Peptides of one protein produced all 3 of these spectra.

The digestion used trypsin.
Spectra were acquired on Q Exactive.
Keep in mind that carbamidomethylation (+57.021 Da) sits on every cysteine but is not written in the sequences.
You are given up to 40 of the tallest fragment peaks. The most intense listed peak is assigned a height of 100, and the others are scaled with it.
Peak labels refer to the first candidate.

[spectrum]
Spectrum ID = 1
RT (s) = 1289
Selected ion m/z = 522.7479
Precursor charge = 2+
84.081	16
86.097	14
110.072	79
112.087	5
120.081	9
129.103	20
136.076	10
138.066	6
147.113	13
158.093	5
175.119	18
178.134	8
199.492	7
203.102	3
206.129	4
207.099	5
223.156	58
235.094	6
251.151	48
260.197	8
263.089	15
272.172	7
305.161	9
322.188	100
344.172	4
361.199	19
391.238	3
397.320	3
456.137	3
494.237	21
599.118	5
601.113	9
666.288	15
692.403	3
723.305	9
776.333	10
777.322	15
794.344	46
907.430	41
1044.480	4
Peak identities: 175.119 [y1], 322.188 [y2], 494.237 [y4], 666.288 [y6], 794.344 [y7], 907.430 [y8], 251.151 [b2], 723.305 [b7], 158.093 [y1-NH3], 305.161 [y2-NH3], 776.333 [y7-H2O], 777.322 [y7-NH3], 361.199 [b3-H2O], 223.156 [a2], 86.097 [L/I immonium], 110.072 [H immonium], 112.087 [R-NH3 immonium], 120.081 [F immonium]
Shortlist:
1. HLQGDGDFR	99%

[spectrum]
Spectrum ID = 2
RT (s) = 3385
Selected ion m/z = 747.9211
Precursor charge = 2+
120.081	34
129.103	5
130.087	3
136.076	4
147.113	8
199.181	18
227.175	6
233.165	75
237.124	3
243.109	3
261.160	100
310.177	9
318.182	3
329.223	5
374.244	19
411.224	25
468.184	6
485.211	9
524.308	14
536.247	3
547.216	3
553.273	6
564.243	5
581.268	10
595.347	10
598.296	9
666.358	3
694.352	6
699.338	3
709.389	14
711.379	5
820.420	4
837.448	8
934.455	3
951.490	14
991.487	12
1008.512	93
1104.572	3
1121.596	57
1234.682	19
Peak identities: 147.113 [y1], 310.177 [y2], 411.224 [y3], 524.308 [y4], 595.347 [y5], 709.389 [y6], 837.448 [y7], 951.490 [y8], 1008.512 [y9], 1121.596 [y10], 1234.682 [y11], 261.160 [b2], 374.244 [b3], 129.103 [y1-H2O], 130.087 [y1-NH3], 820.420 [y7-NH3], 934.455 [y8-NH3], 991.487 [y9-NH3], 1104.572 [y10-NH3], 233.165 [a2], 199.181 [int LI-CO], 227.175 [int LI], 243.109 [int NQ], 120.081 [F immonium], 136.076 [Y immonium]
Shortlist:
1. FLIIGNQNAITYK	99%

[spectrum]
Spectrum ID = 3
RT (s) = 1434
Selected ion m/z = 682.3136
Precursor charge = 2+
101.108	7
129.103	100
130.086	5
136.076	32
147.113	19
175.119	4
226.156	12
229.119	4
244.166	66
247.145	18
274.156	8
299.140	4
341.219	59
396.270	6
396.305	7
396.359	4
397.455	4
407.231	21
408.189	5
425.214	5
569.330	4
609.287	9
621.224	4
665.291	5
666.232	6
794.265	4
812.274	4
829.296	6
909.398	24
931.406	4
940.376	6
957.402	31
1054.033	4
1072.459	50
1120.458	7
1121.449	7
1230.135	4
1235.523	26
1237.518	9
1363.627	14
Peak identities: 147.113 [y1], 244.166 [y2], 407.231 [y3], 609.287 [y5], 909.398 [y8], 1072.459 [y9], 1235.523 [y10], 957.402 [b8], 1120.458 [b9], 129.103 [y1-H2O], 130.086 [y1-NH3], 226.156 [y2-H2O], 274.156 [b2-H2O], 940.376 [b8-NH3], 101.108 [a1], 1363.627 [precursor], 136.076 [Y immonium]
Shortlist:
1. KYYGNESDYPK	99%

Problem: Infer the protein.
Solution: Restriction endonuclease subunit M (FUT82_14570, A0AAE6IVJ0, Treponema phagedenis).

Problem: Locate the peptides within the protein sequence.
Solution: HLQGDGDFR (117-125), FLIIGNQNAITYK (162-174), KYYGNESDYPK (244-254).

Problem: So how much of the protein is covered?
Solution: 33 of 392 residues, which is 8%.